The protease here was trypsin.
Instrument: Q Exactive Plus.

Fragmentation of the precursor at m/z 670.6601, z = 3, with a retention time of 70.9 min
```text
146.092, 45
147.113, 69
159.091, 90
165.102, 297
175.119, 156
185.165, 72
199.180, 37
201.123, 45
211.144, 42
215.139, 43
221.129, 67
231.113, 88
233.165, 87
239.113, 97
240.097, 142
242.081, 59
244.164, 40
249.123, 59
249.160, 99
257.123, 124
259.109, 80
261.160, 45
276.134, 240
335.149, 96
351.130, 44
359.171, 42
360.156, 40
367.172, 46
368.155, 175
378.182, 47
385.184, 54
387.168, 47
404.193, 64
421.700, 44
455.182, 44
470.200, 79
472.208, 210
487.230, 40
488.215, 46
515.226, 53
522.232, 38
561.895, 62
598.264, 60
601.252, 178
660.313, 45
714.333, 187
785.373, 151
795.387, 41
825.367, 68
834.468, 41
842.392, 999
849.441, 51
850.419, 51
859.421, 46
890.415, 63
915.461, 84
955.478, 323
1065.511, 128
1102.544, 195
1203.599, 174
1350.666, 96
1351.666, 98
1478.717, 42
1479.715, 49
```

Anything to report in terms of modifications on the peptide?
Yes - carbamidomethylation on C15.

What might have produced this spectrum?
FQQQQFTFIGALEHC(cam)R
Match probability: 0.99
Next best: none close

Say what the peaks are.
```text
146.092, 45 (none)
147.113, 69 (none)
159.091, 90 (none)
165.102, 297 (none)
175.119, 156 (y(1))
185.165, 72 (none)
199.180, 37 (none)
201.123, 45 (none)
211.144, 42 (none)
215.139, 43 (none)
221.129, 67 (int. FT-CO)
231.113, 88 (int. FT-H2O)
233.165, 87 (int. FI-CO)
239.113, 97 (none)
240.097, 142 (none)
242.081, 59 (none)
244.164, 40 (none)
249.123, 59 (int. FT)
249.160, 99 (none)
257.123, 124 (int. QQ)
259.109, 80 (b(2)-NH3)
261.160, 45 (int. FI)
276.134, 240 (b(2))
335.149, 96 (y(2))
351.130, 44 (none)
359.171, 42 (none)
360.156, 40 (none)
367.172, 46 (none)
368.155, 175 (none)
378.182, 47 (none)
385.184, 54 (int. QQQ)
387.168, 47 (b(3)-NH3)
404.193, 64 (b(3))
421.700, 44 (y(7) 2+)
455.182, 44 (y(3)-NH3)
470.200, 79 (none)
472.208, 210 (y(3))
487.230, 40 (none)
488.215, 46 (none)
515.226, 53 (b(4)-NH3)
522.232, 38 (none)
561.895, 62 (none)
598.264, 60 (none)
601.252, 178 (y(4))
660.313, 45 (b(5))
714.333, 187 (y(5))
785.373, 151 (y(6))
795.387, 41 (y(13)-NH3 2+)
825.367, 68 (y(7)-NH3)
834.468, 41 (none)
842.392, 999 (y(7))
849.441, 51 (none)
850.419, 51 (none)
859.421, 46 (none)
890.415, 63 (b(7)-H2O)
915.461, 84 (none)
955.478, 323 (y(8))
1065.511, 128 (none)
1102.544, 195 (y(9))
1203.599, 174 (y(10))
1350.666, 96 (y(11))
1351.666, 98 (y(11) 13C)
1478.717, 42 (y(12))
1479.715, 49 (y(12) 13C)
```